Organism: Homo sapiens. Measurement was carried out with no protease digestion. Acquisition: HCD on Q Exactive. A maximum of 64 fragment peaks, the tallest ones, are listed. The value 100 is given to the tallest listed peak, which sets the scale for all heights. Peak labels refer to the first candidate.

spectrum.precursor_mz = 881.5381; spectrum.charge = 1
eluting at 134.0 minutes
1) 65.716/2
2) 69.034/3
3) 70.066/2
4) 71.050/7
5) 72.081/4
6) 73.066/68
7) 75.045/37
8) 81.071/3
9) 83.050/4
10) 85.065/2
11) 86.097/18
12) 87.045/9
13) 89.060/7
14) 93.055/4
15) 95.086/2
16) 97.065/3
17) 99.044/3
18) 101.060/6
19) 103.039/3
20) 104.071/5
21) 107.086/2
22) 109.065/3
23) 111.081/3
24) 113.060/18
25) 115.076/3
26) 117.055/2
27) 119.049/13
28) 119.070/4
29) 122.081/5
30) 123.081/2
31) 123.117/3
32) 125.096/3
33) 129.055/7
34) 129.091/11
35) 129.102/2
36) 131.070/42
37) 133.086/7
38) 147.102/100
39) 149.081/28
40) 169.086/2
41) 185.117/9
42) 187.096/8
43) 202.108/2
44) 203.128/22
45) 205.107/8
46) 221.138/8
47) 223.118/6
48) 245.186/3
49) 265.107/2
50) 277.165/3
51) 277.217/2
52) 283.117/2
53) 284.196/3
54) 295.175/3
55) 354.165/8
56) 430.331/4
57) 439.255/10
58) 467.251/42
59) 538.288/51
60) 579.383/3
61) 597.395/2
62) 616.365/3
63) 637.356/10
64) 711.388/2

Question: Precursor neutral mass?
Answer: Using (m/z − 1.00728) × 1, the mass is 880.531 Da.

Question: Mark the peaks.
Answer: Imm-V (72.08); Imm-L/I (86.10); y2 (245.19); int(LAV) (284.20); b3 (354.17); a4 (439.26); b4 (467.25); b5 (538.29); b6 (637.36)

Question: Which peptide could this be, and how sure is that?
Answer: (-17.03)-QELLAVLL
Assignment confidence: 0.85
Alternative assignments: FRHPVLI - 0.10
More than one sequence is compatible with the scan.

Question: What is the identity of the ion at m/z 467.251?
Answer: That's b4 at m/z 467.251, in other words the first 4 residues (QELL), charge 1+.